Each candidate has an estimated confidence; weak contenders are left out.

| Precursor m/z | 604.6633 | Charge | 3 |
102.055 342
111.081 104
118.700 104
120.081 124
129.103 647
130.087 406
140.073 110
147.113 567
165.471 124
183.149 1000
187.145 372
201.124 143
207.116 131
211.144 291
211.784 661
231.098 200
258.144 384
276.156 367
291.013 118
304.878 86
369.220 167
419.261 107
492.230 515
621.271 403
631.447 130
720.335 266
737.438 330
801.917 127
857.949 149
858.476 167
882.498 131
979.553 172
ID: PLGDRVVIELVESEEK
Estimated probability: 99%
PTMs: none; Molecular formula: C79H134N20O28; Theoretical neutral mass: 1810.9676 Da; Intensity explained: 67%; Bonds covered: 9 of 15; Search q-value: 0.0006; Taxon: Bacillus subtilis; Measured neutral mass: 1810.968 Da
Fragment assignments: 147.11 -> y1 | 276.16 -> y2 | 492.23 -> y4 | 621.27 -> y5 | 720.34 -> y6 | 857.95 -> y15++ | 211.14 -> b2 | 737.44 -> b7 | 369.22 -> b7++ | 979.55 -> b9 | 129.10 -> y1-H2O | 130.09 -> y1-NH3 | 258.14 -> y2-H2O | 183.15 -> a2 | 102.06 -> Imm-E

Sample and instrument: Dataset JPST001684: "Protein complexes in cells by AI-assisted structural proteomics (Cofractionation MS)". The sample is from Bacillus subtilis subsp. subtilis str. 168. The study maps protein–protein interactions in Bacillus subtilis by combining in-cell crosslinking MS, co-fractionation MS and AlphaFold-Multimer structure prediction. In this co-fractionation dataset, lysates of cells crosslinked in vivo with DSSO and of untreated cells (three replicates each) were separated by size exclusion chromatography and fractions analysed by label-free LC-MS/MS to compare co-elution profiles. Conditions of this sample: strain: 168. Proteins were subjected to digestion with trypsin. Mass spectrometer used: Q Exactive.